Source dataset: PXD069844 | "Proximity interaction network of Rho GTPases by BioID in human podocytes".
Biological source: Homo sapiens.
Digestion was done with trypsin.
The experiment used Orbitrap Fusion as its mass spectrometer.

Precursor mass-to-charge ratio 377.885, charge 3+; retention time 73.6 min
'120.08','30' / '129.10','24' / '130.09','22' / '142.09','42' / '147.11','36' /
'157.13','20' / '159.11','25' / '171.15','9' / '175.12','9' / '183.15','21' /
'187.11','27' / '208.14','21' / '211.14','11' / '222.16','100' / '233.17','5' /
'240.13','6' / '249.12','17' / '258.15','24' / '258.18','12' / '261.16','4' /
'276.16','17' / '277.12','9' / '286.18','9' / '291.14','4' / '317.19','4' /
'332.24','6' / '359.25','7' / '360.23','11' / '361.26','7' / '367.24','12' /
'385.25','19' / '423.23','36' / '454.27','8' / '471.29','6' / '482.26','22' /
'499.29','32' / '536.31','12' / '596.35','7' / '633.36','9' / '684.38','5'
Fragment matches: 120.08 = imm(F), 129.10 = y1-H2O, 130.09 = y1-NH3, 147.11 = y1, 159.11 = a1, 183.15 = int(PL-CO), 211.14 = int(PL), 249.12 = int(FE-CO), 258.15 = y2-H2O, 258.18 = a2, 276.16 = y2, 277.12 = int(FE), 286.18 = b2, 317.19 = y5(2+), 367.24 = b3-H2O, 385.25 = b3, 423.23 = y3, 471.29 = a4, 482.26 = b4-NH3, 499.29 = b4, 536.31 = y4, 596.35 = b5, 633.36 = y5
Best match: K[+58.0055]VVNPLFEK
P(correct): 75%
Close rivals: something else (25%)
Neutral mass: 1130.633 Da